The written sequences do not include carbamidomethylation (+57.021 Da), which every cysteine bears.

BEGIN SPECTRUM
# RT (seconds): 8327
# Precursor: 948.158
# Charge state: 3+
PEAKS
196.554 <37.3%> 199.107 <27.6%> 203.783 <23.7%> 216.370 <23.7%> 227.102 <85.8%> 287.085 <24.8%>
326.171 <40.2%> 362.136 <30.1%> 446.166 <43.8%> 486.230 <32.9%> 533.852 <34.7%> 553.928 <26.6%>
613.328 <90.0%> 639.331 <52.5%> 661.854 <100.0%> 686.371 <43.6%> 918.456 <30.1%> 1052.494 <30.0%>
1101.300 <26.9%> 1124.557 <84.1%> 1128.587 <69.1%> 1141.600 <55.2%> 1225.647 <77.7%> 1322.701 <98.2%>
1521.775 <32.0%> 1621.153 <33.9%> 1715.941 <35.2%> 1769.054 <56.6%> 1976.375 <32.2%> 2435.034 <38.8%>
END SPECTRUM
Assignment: ATGQQPGEELLPEVAPPPLMTPDVEVK (0.90)
Modifications: none
Chemical formula: C126H204N30O42S
Theoretical neutral mass: 2841.4470 Da
Share of listed intensity explained: 59%
Protein match: Ubiquitin carboxyl-terminal hydrolase (USP5, A0A671YHY2)
Precursor neutral mass: 2841.452 Da
Peak labels:
ion	m/z
int(TP)	199.107
int(PE)	227.102
int(PEV)	326.171
b5	486.230
y11(2+)	613.328
int(PGEELL)	639.331
y12(2+)	661.854
y6	686.371
y8	918.456
b11	1124.557
y10	1128.587
y11	1225.647
y12	1322.701

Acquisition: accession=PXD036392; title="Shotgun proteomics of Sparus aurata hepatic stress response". Source organism: Sparus aurata. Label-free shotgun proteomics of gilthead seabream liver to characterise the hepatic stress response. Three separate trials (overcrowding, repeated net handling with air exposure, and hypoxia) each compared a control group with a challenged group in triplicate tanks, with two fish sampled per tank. Experimental condition: material: liver; trial: overcrowding; time: 54 days. The enzyme used for digestion was trypsin. What were the spectra measured on? Q Exactive.